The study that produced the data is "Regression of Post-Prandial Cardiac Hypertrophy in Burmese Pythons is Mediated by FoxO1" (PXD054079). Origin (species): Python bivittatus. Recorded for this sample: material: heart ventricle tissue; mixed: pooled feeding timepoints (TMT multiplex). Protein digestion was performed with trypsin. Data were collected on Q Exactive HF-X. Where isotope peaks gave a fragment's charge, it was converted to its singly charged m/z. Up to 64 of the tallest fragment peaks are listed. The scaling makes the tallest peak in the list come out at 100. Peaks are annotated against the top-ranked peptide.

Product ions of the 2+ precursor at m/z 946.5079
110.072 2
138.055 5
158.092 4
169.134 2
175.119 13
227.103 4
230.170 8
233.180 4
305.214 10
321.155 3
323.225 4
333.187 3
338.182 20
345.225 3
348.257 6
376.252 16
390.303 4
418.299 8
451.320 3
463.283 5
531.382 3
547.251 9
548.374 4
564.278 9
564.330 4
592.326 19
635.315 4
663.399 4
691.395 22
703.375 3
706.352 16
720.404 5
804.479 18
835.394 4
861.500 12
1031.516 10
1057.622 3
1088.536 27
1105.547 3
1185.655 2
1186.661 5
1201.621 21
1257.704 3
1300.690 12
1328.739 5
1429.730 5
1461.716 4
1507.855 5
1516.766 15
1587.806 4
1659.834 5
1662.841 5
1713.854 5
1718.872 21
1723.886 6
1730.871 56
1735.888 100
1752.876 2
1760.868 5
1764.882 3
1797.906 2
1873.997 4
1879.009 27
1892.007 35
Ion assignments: y1-NH3 158.092 | y1 175.119 | internal PE 227.103 | tag ion 305.214 | y2-NH3 321.155 | y2 338.182 | a1 348.257 | b1 376.252 | b2 463.283 | y4-NH3 547.251 | y4 564.278 | a3 564.330 | b3 592.326 | y5 635.315 | a4 663.399 | b4 691.395 | y6 706.352 | b5 804.479 | y7 835.394 | b6 861.500 | y9 1031.516 | b8 1057.622 | y10 1088.536 | b9 1186.661 | y11 1201.621 | b10 1257.704 | y12 1300.690 | b11 1328.739 | y13 1429.730 | y14 1516.766 | precursor 1892.007
Leading candidate: [TMTpro]-ASEVLGPVEAAPEYR
Confidence in the match: 99%
Next best: n/a
Molecular formula: C78[13C]7H135N19[15N]2O27
Error: +0.0 ppm
Measured neutral mass: 1891.001 Da
Stretches of unproven order: P7-V8, P12-E13